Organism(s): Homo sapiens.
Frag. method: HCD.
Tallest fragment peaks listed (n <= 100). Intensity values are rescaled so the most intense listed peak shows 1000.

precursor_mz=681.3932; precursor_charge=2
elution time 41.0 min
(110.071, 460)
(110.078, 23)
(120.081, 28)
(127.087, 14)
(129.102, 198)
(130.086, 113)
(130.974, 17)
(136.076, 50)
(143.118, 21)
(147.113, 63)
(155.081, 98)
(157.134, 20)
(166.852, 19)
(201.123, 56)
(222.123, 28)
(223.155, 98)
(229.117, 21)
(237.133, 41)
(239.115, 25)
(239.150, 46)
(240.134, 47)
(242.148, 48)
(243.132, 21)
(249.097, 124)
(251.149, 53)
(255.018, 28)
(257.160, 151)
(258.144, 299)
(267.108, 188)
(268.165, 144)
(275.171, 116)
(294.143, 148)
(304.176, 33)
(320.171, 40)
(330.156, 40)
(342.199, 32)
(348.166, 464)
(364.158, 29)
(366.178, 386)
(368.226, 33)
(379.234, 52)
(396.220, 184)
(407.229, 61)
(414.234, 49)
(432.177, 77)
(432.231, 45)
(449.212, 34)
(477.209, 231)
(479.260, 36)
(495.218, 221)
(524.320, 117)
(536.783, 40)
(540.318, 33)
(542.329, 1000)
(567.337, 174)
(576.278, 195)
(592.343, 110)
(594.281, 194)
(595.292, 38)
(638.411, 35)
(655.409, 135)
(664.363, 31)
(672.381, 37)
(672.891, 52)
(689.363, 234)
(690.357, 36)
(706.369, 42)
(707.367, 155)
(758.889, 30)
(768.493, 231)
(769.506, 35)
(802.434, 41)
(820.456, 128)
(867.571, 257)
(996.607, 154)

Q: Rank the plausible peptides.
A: EVHEVLLPGLQK - 0.99

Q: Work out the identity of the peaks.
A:
- 147.113: y1
- 275.171: y2
- 542.329: y5
- 655.409: y6
- 768.493: y7
- 867.571: y8
- 996.607: y9
- 567.337: y10(2+)
- 229.117: b2
- 366.178: b3
- 495.218: b4
- 594.281: b5
- 707.367: b6
- 820.456: b7
- 129.102: y1-18
- 130.086: y1-17
- 257.160: y2-18
- 258.144: y2-17
- 348.166: b3-18
- 477.209: b4-18
- 576.278: b5-18
- 689.363: b6-18
- 802.434: b7-18
- 201.123: a2
- 672.381: parent-18(2+)
- 127.087: int(PG-28)
- 155.081: int(PG)
- 237.133: int(VH)
- 239.115: int(HE-28)
- 242.148: int(LQ)
- 249.097: int(HE-18)
- 267.108: int(HE)
- 268.165: int(LPG)
- 342.199: int(EVL)
- 396.220: int(PGLQ)
- 479.260: int(HEVL)
- 110.071: Imm-H

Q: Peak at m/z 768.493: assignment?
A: The signal at m/z 768.493 corresponds to y7, namely the last 7 residues (LLPGLQK), charge 1+.